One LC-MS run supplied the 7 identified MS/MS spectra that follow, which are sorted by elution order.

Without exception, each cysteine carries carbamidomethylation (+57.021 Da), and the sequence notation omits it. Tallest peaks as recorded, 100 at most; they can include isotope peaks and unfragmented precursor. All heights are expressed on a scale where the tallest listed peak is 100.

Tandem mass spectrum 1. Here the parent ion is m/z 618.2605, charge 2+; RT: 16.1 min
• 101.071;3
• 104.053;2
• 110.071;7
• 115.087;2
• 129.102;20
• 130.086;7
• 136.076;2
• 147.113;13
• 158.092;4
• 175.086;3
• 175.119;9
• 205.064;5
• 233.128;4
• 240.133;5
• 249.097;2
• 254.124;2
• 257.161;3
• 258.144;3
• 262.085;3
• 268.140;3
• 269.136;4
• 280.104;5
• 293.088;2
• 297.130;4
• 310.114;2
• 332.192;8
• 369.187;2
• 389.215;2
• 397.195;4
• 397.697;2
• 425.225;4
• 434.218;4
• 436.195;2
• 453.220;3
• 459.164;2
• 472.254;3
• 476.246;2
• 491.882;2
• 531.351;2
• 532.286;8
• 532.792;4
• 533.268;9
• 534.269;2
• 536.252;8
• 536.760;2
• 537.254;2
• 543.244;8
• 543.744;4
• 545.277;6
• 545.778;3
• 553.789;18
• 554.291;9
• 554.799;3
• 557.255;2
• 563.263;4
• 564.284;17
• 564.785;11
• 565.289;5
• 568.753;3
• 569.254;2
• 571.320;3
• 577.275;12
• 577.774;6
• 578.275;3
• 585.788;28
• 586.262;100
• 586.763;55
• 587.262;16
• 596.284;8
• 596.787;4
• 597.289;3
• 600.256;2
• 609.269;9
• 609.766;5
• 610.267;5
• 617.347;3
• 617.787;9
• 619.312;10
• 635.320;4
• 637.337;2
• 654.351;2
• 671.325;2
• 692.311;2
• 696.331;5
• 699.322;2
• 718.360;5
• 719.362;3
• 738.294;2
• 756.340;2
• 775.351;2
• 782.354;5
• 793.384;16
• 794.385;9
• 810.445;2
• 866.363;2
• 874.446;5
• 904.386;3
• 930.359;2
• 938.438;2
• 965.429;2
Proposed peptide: (pyro)-QREM(ox)EEQMR (very likely)
Ions assigned:
imm. Q	101.071
imm. M	104.053
y1-NH3	158.092
y1	175.119
b2	268.140
a3	369.187
y3	434.218
y4	563.263
prec-CH4SO 2+	586.262
prec-CH4SO 2+ iso1	586.763
prec-CH4SO 2+ iso2	587.262
y5	692.311
b7-CH4SO	866.363
y7-CH4SO	904.386
b7	930.359

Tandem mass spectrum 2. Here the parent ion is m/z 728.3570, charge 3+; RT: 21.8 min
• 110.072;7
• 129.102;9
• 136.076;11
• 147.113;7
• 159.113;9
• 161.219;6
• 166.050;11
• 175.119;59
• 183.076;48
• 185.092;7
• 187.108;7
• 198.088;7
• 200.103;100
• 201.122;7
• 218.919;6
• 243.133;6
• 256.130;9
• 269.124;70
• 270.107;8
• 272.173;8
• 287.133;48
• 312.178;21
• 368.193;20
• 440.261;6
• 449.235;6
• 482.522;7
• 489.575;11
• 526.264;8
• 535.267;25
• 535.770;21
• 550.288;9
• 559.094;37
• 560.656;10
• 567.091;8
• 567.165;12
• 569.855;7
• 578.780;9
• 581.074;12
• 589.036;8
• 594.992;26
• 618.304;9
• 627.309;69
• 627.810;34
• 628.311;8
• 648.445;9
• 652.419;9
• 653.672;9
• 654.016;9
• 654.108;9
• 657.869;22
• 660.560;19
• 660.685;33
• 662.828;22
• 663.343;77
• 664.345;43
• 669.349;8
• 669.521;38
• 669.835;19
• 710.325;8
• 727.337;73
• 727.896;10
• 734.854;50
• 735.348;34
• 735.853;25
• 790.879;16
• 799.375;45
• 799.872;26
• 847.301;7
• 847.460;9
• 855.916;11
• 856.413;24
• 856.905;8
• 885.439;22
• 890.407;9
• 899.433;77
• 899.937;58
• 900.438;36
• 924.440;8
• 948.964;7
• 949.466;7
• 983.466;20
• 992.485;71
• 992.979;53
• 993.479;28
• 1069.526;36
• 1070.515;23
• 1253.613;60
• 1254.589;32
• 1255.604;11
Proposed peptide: AQSVSLEGSAPSPSPTHTHHR (near certain)
Ions assigned:
imm. H	110.072
int. SV-CO	159.113
y1	175.119
b2-NH3	183.076
int. PS	185.092
int. SV	187.108
b2	200.103
int. SL	201.122
int. LE	243.133
int. SAP	256.130
b3-H2O	269.124
b3-NH3	270.107
b3	287.133
y2	312.178
b4-H2O	368.193
y3	449.235
y9-H2O 2+	526.264
y9 2+	535.267
y9 2+ iso1	535.770
y4	550.288
y10 2+	578.780
y11-H2O 2+	618.304
y11 2+	627.309
y11 2+ iso1	627.810
y11 2+ iso2	628.311
y12 2+	662.828
y14 2+	734.854
y15 2+	799.375
y15 2+ iso1	799.872
y16 2+	855.916
y7	885.439
y17 2+	899.433
y17 2+ iso1	899.937
y17 2+ iso2	900.438
y18 2+	948.964
y18 2+ iso1	949.466
y19 2+	992.485
y19 2+ iso1	992.979
y19 2+ iso2	993.479
y9	1069.526
y11	1253.613

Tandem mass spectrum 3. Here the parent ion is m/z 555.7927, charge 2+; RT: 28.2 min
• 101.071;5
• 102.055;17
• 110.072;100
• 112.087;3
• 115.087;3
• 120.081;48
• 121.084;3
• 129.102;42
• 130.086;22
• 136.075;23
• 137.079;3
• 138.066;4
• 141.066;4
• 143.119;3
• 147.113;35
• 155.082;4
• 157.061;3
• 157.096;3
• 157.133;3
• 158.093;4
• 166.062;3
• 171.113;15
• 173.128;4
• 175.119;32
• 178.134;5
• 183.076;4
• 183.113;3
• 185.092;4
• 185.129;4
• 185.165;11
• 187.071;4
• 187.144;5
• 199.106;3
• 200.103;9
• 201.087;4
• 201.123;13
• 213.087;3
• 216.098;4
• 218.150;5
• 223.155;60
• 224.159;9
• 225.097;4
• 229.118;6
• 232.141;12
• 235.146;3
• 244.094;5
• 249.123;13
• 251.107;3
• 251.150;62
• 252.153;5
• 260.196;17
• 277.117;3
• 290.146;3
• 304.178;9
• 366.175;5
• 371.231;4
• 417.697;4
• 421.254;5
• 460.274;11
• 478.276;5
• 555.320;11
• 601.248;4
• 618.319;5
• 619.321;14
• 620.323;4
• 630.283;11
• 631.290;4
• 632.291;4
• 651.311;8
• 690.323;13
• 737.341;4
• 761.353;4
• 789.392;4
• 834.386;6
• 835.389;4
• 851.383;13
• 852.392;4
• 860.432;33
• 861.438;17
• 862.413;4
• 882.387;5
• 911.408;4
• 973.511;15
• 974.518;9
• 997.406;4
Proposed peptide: HLAVDDAELK (near certain)
Ions assigned:
imm. E	102.055
imm. H	110.072
y1-H2O	129.102
y1-NH3	130.086
int. AV-CO	143.119
y1	147.113
int. LA-CO	157.133
int. AV	171.113
int. AE-H2O	183.076
int. LA	185.129
int. DA	187.071
int. AE	201.087
a2	223.155
a2 iso1	224.159
b2	251.150
b2 iso1	252.153
y2	260.196
b3-H2O	304.178
y3-H2O	371.231
b4	421.254
y4	460.274
b6	651.311
y6	690.323
y7	789.392
b8	851.383
b8 iso1	852.392
y8	860.432
y8 iso1	861.438
y9	973.511
y9 iso1	974.518

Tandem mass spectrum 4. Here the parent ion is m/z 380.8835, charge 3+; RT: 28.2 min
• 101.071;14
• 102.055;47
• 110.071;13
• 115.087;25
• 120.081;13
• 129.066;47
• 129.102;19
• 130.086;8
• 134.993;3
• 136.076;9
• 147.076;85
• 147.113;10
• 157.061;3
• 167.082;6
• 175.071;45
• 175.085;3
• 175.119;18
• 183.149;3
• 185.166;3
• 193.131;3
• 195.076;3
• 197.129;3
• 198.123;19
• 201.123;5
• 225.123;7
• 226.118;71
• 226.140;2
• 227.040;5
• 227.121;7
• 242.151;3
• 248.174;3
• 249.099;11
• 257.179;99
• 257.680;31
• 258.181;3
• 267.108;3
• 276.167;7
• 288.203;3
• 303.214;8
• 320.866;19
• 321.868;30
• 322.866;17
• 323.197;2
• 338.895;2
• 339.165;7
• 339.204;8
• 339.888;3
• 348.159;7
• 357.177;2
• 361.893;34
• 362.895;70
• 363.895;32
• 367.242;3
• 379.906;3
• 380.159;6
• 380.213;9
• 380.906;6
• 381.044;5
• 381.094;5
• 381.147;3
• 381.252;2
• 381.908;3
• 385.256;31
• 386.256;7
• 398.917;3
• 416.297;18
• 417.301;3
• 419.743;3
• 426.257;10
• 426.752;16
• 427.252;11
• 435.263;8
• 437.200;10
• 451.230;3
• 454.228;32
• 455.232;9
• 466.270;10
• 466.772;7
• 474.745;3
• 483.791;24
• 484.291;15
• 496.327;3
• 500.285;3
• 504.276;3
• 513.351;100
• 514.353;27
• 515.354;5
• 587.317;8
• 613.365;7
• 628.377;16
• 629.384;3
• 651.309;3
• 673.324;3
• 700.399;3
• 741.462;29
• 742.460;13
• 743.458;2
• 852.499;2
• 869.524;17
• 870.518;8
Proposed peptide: SSPQLDPLRK (near certain)
Ions assigned:
imm. Q	101.071
y1-H2O	129.102
y1-NH3	130.086
a2	147.076
y1	147.113
b2-H2O	157.061
b2	175.071
int. PQ-CO	198.123
int. PQ	226.118
int. PQ iso1	227.121
int. QL	242.151
y4 2+	257.179
y4 2+ iso1	257.680
y4 2+ iso2	258.181
y2	303.214
int. PQL	339.204
int. QLD	357.177
y3	416.297
y3 iso1	417.301
y7-H2O 2+	426.257
y7-NH3 2+	426.752
y7-NH3 2+ iso1	427.252
y7 2+	435.263
int. PQLD	454.228
int. PQLD iso1	455.232
y8 2+	483.791
y8 2+ iso1	484.291
y4-NH3	496.327
y4	513.351
y4 iso1	514.353
y4 iso2	515.354
y5	628.377
y5 iso1	629.384
y6	741.462
y6 iso1	742.460
y6 iso2	743.458
y7-NH3	852.499
y7	869.524

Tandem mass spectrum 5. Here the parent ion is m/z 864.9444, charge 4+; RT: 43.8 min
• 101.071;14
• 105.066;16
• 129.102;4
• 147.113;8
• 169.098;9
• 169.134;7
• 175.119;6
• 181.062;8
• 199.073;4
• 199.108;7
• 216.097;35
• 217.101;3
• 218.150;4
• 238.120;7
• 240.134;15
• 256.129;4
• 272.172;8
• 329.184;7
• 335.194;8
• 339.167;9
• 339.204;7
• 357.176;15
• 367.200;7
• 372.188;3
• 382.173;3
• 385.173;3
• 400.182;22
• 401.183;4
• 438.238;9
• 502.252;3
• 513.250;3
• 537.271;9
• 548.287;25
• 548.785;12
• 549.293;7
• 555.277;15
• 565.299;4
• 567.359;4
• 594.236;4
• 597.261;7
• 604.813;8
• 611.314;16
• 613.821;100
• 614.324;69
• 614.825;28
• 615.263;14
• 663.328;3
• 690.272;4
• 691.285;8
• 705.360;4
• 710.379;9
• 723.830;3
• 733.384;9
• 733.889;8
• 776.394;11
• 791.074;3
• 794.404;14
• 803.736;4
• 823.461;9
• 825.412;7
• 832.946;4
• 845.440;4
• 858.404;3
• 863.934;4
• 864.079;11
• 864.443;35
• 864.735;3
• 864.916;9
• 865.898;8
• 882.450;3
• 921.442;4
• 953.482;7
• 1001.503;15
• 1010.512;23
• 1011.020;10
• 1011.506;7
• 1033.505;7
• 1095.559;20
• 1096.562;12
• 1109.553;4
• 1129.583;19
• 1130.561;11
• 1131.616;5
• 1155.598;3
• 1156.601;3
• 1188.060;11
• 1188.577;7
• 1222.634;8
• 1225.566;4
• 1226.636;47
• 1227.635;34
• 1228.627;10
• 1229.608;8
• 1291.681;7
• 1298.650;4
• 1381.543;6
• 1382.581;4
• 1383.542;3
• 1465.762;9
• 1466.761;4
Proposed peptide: SQPSSQPLQSGQVLPSATPTPAAPPTSQQELQAK (very likely)
Ions assigned:
imm. Q	101.071
y1-H2O	129.102
y1	147.113
int. PA	169.098
b2-NH3	199.073
int. TP	199.108
b2	216.097
b2 iso1	217.101
y2	218.150
int. PSA-H2O	238.120
int. PAA	240.134
int. PSA	256.129
y3-NH3	329.184
int. QPL	339.204
int. PSAT	357.176
int. PTPA	367.200
a4	372.188
b4-H2O	382.173
b4	400.182
b4 iso1	401.183
int. PSATPT	555.277
y10 2+	565.299
b6-H2O	597.261
y11-H2O 2+	604.813
int. PLQSGQ	611.314
y11 2+	613.821
y11 2+ iso1	614.324
y11 2+ iso2	614.825
y14 2+	733.384
y14 2+ iso1	733.889
b8	825.412
y20 2+	1010.512
y20 2+ iso1	1011.020
y10	1129.583
y11	1226.636
y11 iso1	1227.635
y14	1465.762
y14 iso1	1466.761

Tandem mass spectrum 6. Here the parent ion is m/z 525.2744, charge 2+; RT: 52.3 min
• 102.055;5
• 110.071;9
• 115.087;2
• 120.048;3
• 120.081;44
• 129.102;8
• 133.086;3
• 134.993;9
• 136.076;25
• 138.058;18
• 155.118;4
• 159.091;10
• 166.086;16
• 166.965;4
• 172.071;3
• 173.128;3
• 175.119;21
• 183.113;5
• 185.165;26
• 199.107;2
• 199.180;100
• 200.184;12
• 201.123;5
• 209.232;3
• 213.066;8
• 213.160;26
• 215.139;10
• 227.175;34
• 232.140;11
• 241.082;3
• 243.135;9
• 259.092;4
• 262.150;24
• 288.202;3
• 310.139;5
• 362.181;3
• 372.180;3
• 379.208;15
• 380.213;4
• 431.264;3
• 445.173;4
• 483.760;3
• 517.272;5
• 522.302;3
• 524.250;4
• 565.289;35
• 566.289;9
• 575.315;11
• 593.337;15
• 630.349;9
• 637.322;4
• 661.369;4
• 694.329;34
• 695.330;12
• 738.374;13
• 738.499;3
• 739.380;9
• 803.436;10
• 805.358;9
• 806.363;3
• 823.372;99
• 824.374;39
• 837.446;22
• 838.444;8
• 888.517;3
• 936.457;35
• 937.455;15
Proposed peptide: ILEEWFGR (near certain)
Ions assigned:
imm. E	102.055
imm. F	120.081
imm. W	159.091
y1	175.119
a2	199.180
a2 iso1	200.184
int. LE-CO	215.139
b2	227.175
y2	232.140
int. EE-H2O	241.082
int. LE	243.135
int. EE	259.092
y3-NH3	362.181
y3	379.208
y3 iso1	380.213
int. EEW	445.173
y4	565.289
y4 iso1	566.289
y5	694.329
y5 iso1	695.330
y6-H2O	805.358
y6-H2O iso1	806.363
y6	823.372
y6 iso1	824.374
y7	936.457
y7 iso1	937.455

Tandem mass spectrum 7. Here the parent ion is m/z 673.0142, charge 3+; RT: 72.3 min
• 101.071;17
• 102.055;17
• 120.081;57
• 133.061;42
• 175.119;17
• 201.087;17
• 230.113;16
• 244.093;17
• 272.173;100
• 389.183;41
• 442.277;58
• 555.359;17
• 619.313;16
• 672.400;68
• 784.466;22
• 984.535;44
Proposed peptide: ENLEDAFTIAETQLGIPR (very likely)
Ions assigned:
imm. Q	101.071
a1	102.055
imm. F	120.081
y1	175.119
int. AE	201.087
int. TQ	230.113
b2	244.093
y2	272.173
y4	442.277
y5	555.359
y7	784.466
y9	984.535

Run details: Sample origin: Mus musculus. The study aims to find brain RNA-binding proteins that prefer m6A-modified RNA. Biotinylated RNA baits from a known m6A site in the Dlg4 (PSD-95) mRNA 3'-UTR, carrying m6A or unmodified A, were used for pulldowns from mouse brain lysate. Enrichment was compared against the A-RNA and no-RNA pulldowns. Sample conditions: material: brain lysate; extract: RNA pulldown eluate (biotin elution). Enzyme: trypsin. Mass spectrometer used: Q Exactive HF.